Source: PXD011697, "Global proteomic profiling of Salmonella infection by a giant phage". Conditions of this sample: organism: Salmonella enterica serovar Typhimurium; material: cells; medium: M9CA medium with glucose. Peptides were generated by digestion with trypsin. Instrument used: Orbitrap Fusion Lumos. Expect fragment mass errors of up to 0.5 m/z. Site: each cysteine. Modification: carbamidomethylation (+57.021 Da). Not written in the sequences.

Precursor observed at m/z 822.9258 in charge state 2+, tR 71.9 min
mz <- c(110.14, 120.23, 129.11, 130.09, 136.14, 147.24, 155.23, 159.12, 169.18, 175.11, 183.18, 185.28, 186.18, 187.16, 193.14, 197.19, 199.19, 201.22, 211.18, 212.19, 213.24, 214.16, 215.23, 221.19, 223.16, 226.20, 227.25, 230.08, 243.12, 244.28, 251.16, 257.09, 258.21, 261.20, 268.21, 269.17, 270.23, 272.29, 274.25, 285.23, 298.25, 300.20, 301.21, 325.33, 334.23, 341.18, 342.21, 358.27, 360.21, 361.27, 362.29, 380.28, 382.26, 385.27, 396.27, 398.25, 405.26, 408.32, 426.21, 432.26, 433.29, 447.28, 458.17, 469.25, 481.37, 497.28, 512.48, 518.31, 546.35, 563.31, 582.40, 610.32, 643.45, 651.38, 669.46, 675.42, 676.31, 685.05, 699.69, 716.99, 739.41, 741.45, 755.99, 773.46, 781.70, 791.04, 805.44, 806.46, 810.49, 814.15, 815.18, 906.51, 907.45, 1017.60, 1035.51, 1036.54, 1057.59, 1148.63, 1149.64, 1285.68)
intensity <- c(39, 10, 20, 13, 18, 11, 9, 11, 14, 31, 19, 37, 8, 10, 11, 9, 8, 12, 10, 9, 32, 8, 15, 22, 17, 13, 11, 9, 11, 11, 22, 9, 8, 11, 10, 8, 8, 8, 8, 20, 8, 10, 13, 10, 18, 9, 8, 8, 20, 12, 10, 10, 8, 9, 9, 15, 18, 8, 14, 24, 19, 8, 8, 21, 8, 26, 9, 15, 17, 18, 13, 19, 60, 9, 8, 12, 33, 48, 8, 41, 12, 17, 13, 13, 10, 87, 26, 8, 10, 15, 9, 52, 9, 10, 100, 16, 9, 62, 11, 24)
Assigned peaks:
| m/z | ion |
|---|---|
| 175.11 | y1 +R |
| 274.25 | y2 +V |
| 432.26 | y4 +GT |
| 563.31 | y5 +M |
| 676.31 | y6 +L |
| 805.44 | y7 +E |
| 906.51 | y8 +T |
| 1035.51 | y9 +E |
| 518.31 | y9^2 |
| 1148.63 | y10 +L |
| 1285.68 | y11 +H |
| 643.45 | y11^2 |
| 716.99 | y12^2 +M[Oxidation] |
| 773.46 | y13^2 +L |
| 213.24 | b2 +VL |
| 360.21 | b3 +M[Oxidation] |
| 497.28 | b4 +H |
| 610.32 | b5 +L |
| 739.41 | b6 +E |
| 358.27 | y3-NH3 |
| 185.28 | a2 |
| 469.25 | a4 |
| 582.40 | a5 |
| 814.15 | precursor-H2O^2 |
| 110.14 | imm(H) |
| 806.46 | y7 iso1 |
| 907.45 | y8 iso1 |
| 1036.54 | y9 iso1 |
| 1149.64 | y10 iso1 |
Rank 1: VLM[Oxidation]HLETELMGTVR - confident
Chemical formula: C70H121N19O22S2; Monoisotopic mass: 1643.8375 Da; Error: -0.3 ppm; Share of listed intensity explained: 46%; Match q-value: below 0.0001; Order taken from the database: G11-T12